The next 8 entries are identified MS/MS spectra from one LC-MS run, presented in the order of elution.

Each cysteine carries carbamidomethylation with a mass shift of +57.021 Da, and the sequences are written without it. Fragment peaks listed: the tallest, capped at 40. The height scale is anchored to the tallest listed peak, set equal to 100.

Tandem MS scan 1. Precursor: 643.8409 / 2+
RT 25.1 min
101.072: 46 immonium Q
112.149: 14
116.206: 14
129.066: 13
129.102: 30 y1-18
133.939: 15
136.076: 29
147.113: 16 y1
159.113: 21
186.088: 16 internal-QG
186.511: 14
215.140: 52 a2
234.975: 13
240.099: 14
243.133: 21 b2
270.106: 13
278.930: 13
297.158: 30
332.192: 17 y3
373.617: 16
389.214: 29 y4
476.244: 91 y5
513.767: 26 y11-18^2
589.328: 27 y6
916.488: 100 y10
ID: IEQGGVNISGGQK, 99%
Precursor mass error: +3.6 ppm
Explained intensity: 68%
Residues the ladder does not order: I1-E2, G4-N7, G11-Q12

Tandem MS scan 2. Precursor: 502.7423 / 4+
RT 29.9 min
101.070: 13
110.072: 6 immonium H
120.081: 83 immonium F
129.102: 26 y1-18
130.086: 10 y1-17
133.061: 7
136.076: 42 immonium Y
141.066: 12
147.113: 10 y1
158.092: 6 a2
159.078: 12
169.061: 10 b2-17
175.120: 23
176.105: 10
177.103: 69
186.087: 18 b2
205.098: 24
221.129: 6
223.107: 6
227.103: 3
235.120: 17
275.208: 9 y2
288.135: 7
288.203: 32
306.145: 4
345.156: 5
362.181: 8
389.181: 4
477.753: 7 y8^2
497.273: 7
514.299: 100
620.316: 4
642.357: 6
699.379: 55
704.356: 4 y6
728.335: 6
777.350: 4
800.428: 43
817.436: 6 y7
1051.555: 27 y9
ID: ANFTGSYTDPHINEADKK, 90%
Precursor mass error: +3.3 ppm
Explained intensity: 35%
Residues the ladder does not order: A1-N2, F3-D9, N13-D16
Apparently also in the isolation window: GFTGQPEIR/2 at m/z 502.76, with y1 175.120, b2 205.098, y2 288.203, b3 306.145, y4 514.299, y5 642.357, y6 699.379, y7 800.428

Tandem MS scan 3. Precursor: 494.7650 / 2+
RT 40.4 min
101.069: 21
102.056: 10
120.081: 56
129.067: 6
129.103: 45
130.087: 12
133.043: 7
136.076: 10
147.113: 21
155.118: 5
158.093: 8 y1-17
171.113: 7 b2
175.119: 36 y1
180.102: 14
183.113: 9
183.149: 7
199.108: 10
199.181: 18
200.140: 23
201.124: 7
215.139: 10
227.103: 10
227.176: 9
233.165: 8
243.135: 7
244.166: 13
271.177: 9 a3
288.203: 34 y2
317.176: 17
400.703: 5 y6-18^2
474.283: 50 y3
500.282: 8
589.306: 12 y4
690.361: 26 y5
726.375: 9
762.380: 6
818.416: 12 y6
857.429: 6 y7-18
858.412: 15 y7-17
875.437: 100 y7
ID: IGQTDWLR, 99%
Precursor mass error: +1.7 ppm
Explained intensity: 46%
Residues the ladder does not order: none

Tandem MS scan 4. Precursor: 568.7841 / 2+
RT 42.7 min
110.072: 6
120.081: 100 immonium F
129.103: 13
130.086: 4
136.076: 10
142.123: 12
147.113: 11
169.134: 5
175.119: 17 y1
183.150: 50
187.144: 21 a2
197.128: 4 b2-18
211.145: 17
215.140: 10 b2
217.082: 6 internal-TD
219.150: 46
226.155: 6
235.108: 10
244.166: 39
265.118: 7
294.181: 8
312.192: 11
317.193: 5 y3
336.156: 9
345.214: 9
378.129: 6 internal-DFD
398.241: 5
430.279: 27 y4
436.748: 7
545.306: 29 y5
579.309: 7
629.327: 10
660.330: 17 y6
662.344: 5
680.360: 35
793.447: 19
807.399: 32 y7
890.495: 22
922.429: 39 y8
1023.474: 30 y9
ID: ITDFDDLAAR, 99%
Precursor mass error: +2.4 ppm
Explained intensity: 47%
Residues the ladder does not order: none
Apparently also in the isolation window: FVPLTYATPK/2 at m/z 568.82, with y1 147.113, y2 244.166, y3 345.214, y6 680.360, y7 793.447, y8 890.495

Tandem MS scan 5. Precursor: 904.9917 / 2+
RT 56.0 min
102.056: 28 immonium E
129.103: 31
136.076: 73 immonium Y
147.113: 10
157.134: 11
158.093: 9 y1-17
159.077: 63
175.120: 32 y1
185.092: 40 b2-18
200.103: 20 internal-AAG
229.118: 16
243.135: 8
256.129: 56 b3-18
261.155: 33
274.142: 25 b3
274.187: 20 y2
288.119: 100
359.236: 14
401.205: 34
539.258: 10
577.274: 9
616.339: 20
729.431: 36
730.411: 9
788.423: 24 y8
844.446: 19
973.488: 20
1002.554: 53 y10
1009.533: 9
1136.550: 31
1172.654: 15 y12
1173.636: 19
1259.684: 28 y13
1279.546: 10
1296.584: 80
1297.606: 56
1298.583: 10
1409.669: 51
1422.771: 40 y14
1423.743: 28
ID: TTAIYSGITISAAGVEVR, 90%
Precursor mass error: +0.5 ppm
Explained intensity: 39%
Residues the ladder does not order: T1-A3, G7-I8, T9-I10, S11-E16
Apparently also in the isolation window: SAELICYEDLGAEAIR/2 at m/z 905.44, with b2 159.077, b3 288.119, b4 401.205, y6 616.339, y8 844.446, y9 973.488, y10 1136.550, y11 1296.584, y12 1409.669

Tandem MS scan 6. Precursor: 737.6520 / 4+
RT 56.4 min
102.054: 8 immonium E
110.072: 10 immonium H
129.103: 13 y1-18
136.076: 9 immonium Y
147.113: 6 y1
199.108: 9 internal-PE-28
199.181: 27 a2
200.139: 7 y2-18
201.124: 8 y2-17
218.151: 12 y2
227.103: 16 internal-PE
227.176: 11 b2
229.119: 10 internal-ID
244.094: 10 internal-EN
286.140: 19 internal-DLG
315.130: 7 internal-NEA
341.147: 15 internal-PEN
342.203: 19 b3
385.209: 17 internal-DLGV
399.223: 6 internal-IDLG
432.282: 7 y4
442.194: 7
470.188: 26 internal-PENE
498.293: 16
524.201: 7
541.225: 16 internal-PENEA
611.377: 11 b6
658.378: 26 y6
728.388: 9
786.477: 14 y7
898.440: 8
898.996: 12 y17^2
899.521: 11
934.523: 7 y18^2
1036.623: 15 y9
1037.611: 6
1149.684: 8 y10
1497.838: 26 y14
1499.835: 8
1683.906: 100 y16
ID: IIDLGVPENEAIGEGGYALHLKPETLAK, 99%
Precursor mass error: +2.9 ppm
Explained intensity: 87%
Residues the ladder does not order: L4-V6, P7-E10, G13-E14, G15-A18, H20-L21, P23-E24, T25-L26

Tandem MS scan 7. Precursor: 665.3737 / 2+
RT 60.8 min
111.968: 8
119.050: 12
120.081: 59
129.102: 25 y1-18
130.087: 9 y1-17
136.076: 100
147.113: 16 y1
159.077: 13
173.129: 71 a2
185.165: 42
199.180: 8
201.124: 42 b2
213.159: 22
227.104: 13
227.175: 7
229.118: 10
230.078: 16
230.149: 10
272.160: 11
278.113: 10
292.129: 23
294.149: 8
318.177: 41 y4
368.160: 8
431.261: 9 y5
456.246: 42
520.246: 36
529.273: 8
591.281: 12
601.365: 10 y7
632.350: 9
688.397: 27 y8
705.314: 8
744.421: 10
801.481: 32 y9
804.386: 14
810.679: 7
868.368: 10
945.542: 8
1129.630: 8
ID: SIDNVLSGIIGGGK, 99%
Precursor mass error: +2.2 ppm
Explained intensity: 34%
Residues the ladder does not order: S1-I2, D3-V5, G8-I9

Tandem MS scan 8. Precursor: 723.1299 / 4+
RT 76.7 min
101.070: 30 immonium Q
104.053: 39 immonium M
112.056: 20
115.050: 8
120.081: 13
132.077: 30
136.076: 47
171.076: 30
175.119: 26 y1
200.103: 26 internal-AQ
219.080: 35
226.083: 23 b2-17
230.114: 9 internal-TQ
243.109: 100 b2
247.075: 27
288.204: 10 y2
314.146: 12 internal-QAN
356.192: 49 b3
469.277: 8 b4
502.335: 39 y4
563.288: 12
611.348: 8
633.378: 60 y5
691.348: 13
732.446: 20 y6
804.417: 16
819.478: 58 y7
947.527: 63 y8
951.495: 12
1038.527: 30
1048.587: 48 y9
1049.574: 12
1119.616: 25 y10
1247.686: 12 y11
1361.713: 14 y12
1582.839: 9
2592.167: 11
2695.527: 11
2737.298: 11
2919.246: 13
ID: NQILTQSGTAMLAQANQATQSVMTLLR, 99%
Precursor mass error: +2.0 ppm
Explained intensity: 65%
Residues the ladder does not order: N1-Q2, T5-A15, T24-L25

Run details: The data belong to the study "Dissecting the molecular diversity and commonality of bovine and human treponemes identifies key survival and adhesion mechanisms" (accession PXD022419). Conditions of this sample: organism: Treponema pedis; material: cell pellet. The digest was prepared with trypsin. The data come from Q Exactive.